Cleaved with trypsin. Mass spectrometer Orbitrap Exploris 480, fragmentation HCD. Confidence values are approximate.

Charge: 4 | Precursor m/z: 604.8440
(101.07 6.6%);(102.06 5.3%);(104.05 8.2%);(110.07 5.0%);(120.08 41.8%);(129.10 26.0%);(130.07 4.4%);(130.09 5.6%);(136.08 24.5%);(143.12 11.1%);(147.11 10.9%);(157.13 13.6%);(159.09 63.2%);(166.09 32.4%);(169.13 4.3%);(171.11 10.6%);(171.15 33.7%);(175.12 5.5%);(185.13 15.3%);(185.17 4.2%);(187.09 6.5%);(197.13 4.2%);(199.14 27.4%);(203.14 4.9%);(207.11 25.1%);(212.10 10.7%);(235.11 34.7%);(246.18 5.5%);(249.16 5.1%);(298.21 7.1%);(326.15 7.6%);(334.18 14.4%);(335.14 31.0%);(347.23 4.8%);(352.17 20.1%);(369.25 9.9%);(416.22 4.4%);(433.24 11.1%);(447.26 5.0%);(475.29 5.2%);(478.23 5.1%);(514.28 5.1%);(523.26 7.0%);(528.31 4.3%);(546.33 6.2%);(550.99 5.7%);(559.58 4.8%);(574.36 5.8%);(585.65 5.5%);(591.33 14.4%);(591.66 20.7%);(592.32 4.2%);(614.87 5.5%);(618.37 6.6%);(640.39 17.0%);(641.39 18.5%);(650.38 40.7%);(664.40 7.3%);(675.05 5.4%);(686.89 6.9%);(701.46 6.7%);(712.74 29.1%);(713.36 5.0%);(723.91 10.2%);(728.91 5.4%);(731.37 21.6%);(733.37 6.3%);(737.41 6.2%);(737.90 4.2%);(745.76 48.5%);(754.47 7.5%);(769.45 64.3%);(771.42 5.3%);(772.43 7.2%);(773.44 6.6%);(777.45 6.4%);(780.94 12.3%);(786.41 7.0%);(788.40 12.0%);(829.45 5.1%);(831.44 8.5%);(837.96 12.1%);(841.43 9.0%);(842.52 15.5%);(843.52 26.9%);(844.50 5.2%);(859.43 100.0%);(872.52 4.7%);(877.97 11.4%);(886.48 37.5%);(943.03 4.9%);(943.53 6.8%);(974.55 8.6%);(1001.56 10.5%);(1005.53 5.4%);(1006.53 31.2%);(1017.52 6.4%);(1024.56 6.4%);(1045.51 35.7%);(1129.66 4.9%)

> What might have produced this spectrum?
VVVAYLPNNFPRFPEVVQTVK [0.99]

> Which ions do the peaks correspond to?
{"immonium Q": 101.07, "immonium E": 102.06, "immonium F": 120.08, "y1-H2O": 129.10, "y1-NH3": 130.09, "immonium Y": 136.08, "y1": 147.11, "a2": 171.15, "b2": 199.14, "y2": 246.18, "b3": 298.21, "int PNN": 326.15, "int VAY": 334.18, "y3": 347.23, "b4": 369.25, "int VVAY": 433.24, "int VAYL": 447.26, "y4": 475.29, "y5": 574.36, "y15+++": 591.33, "y15+++ isotope": 591.66, "y11++": 650.38, "y12++": 723.91, "y13-NH3++": 772.43, "y13++": 780.94, "y14-NH3++": 829.45, "y14++": 837.96, "y15-NH3++": 877.97, "y15++": 886.48, "y16++": 943.03, "y17++": 1024.56}

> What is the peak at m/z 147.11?
m/z 147.11 is assigned as y1, that is, the last residue (K), charge 1+.

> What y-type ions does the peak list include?
y1, y2, y3, y4, y5, y11, y12, y13, y14, y15, y16 and y17.

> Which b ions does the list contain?
b2, b3 and b4.

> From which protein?
Dissimilatory sulfite reductase beta subunit (SAMN02745219_00873, A0A1M6DA33, Desulfofundulus thermosubterraneus), residues 301 to 321.